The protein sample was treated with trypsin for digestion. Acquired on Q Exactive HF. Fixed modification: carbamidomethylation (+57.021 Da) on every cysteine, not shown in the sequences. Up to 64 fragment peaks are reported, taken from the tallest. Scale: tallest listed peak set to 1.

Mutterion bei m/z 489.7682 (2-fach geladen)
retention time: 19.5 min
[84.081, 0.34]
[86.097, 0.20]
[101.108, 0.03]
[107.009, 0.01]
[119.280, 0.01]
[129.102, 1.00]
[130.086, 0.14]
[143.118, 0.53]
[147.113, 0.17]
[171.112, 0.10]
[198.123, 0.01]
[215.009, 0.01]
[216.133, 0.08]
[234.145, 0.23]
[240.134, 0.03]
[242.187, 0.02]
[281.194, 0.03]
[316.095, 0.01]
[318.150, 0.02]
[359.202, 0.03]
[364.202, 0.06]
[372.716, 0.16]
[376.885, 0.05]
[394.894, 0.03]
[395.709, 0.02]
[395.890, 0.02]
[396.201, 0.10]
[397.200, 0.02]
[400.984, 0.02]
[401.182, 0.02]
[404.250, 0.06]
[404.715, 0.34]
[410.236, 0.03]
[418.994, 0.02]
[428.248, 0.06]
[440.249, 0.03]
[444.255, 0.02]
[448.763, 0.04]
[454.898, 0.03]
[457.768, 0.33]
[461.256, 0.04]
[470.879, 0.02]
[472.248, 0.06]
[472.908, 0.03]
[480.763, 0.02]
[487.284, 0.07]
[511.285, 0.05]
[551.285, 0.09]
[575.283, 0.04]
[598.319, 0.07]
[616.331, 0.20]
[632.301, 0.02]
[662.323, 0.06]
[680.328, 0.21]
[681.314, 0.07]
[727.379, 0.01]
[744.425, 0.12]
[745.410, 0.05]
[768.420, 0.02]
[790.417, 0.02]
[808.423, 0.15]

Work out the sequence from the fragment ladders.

The precursor at m/z 489.7682 with charge 2+ has a neutral mass of 977.522 Da.

The y ladder begins at 19.018 (water plus a proton) and is read from the C-terminus:
y1 147.113: +128.095 = K
y2 234.145: +87.032 = S
y4 404.250: +170.105 = a gap that could be A + V, or G + L/I
y5 551.285: +147.035 = M(+15.99)
y6 680.328: +129.043 = E
y7 808.423: +128.095 = K
Subtracting the last y ion from MH+: 170.11 = a gap that could be A + V, or G + L/I

Reading from the N-terminal end, the b series starts at a proton (1.007):
b2 171.112: +170.105 = a gap that could be A + V, or G + L/I
b4 428.248: +257.136 = a gap that could be A + W, or E + K, or R + T
b5 575.283: +147.035 = M(+15.99)
b6 632.301: +57.018 = G
Interval from the last b ion to the full peptide (MH+ less H2O): 328.22 = a gap, not read here

The complement of y 234.145 lies 113.09 from b 632.301: L/I

Sequence with mass gaps: [gap 170.105]KEM[+15.9949]GLSK. L is written for L/I.

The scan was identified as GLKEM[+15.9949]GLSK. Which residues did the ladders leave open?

170.105: GL, 170.106 by calculation
Peptide mass: 977.522 Da (calculated).

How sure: 99%
Ions assigned: immonium K-NH3 at 84.08, immonium L/I at 86.10, immonium K at 101.11, y1-H2O+ at 129.10, y1-NH3+ at 130.09, a2+ at 143.12, y1+ at 147.11, b2+ at 171.11, y2-H2O+ at 216.13, y2+ at 234.15, internal-LK at 242.19, b3-H2O+ at 281.19, internal-M[+15.9949]GL at 318.15, y7-CH4SO++ at 372.72, y7-H2O++ at 395.71, y7-NH3++ at 396.20, y4+ at 404.25, y7++ at 404.72, b4-H2O+ at 410.24, b4+ at 428.25, prec-CH4SO++ at 457.77, y8++ at 461.26, prec-H2O++ at 480.76, y5-CH4SO+ at 487.28, b5-CH4SO+ at 511.29, y5+ at 551.29, b5+ at 575.28, y6-CH4SO+ at 616.33, b6+ at 632.30, y6-H2O+ at 662.32, y6+ at 680.33, b7-H2O+ at 727.38, y7-CH4SO+ at 744.43, b8-CH4SO+ at 768.42, y7-H2O+ at 790.42, y7+ at 808.42